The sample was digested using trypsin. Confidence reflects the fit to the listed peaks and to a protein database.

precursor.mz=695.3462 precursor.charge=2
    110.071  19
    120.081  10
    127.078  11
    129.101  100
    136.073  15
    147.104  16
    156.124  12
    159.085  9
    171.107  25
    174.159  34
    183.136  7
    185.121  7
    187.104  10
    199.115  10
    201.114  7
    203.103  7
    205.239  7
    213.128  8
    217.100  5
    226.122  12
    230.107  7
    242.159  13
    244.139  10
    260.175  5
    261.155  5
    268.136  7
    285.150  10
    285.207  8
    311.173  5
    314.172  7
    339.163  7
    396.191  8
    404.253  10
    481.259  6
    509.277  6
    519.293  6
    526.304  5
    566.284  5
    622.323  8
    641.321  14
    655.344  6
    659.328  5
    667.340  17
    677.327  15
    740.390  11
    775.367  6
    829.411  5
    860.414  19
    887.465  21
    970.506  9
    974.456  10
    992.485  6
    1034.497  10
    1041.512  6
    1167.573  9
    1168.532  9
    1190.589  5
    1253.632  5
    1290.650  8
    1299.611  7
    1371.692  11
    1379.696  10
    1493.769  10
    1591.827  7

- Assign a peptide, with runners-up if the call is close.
    LGNAM(+15.99)FVDEHLK, probability 99%

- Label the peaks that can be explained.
  110.07 immonium H, 120.08 immonium F, 129.10 y1-H2O, 285.15 b3, 339.16 b4-NH3, 509.28 y4-NH3, 526.30 y4, 641.32 y5, 740.39 y6, 887.47 y7, 1034.50 y8

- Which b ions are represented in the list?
  b3.

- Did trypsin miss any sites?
  The peptide contains none.

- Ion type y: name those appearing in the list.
  y4, y5, y6, y7 and y8.

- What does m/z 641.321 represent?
  The peak at m/z 641.321 is the ion y5, which here means the last 5 residues (DEHLK), charge 1+.